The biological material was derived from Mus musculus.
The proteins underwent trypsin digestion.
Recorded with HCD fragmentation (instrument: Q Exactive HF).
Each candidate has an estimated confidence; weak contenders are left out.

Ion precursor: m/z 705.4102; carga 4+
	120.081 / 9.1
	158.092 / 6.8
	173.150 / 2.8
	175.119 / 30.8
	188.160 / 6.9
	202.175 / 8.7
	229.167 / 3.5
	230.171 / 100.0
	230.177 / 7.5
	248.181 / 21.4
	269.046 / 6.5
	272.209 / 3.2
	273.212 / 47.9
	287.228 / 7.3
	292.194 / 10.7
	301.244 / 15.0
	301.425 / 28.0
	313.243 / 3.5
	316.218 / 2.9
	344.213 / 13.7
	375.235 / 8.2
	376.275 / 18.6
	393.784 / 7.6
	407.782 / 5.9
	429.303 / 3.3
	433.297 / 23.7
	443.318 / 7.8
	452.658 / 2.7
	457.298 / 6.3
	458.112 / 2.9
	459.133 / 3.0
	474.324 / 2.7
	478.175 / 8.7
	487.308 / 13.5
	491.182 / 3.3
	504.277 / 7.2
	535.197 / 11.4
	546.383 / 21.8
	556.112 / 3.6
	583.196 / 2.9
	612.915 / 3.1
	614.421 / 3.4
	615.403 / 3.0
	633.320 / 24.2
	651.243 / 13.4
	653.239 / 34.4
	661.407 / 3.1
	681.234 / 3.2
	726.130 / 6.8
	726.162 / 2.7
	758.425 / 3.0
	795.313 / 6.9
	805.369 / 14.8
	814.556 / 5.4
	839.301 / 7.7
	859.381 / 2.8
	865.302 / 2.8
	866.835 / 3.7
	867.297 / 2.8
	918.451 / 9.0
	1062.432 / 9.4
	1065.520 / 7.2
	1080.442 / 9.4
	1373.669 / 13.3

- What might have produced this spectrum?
  (+229.16)-NLK(+229.16)PIK(+229.16)PM(+15.99)QFLGDEETVR
Match confidence: 0.99

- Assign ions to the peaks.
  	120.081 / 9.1 Imm-F
	158.092 / 6.8 y1-NH3
	173.150 / 2.8 none
	175.119 / 30.8 y1
	188.160 / 6.9 none
	202.175 / 8.7 none
	229.167 / 3.5 none
	230.171 / 100.0 whole tag
	230.177 / 7.5 none
	248.181 / 21.4 none
	269.046 / 6.5 none
	272.209 / 3.2 none
	273.212 / 47.9 none
	287.228 / 7.3 none
	292.194 / 10.7 none
	301.244 / 15.0 none
	301.425 / 28.0 none
	313.243 / 3.5 none
	316.218 / 2.9 a1
	344.213 / 13.7 b1
	375.235 / 8.2 y3
	376.275 / 18.6 none
	393.784 / 7.6 none
	407.782 / 5.9 b3 2+
	429.303 / 3.3 a2
	433.297 / 23.7 none
	443.318 / 7.8 none
	452.658 / 2.7 none
	457.298 / 6.3 b2
	458.112 / 2.9 none
	459.133 / 3.0 none
	474.324 / 2.7 none
	478.175 / 8.7 none
	487.308 / 13.5 none
	491.182 / 3.3 none
	504.277 / 7.2 y4
	535.197 / 11.4 none
	546.383 / 21.8 none
	556.112 / 3.6 none
	583.196 / 2.9 none
	612.915 / 3.1 none
	614.421 / 3.4 none
	615.403 / 3.0 none
	633.320 / 24.2 y5
	651.243 / 13.4 none
	653.239 / 34.4 none
	661.407 / 3.1 none
	681.234 / 3.2 none
	726.130 / 6.8 none
	726.162 / 2.7 none
	758.425 / 3.0 none
	795.313 / 6.9 none
	805.369 / 14.8 y7
	814.556 / 5.4 b3
	839.301 / 7.7 none
	859.381 / 2.8 none
	865.302 / 2.8 none
	866.835 / 3.7 none
	867.297 / 2.8 none
	918.451 / 9.0 y8
	1062.432 / 9.4 none
	1065.520 / 7.2 y9
	1080.442 / 9.4 none
	1373.669 / 13.3 y12-CH4SO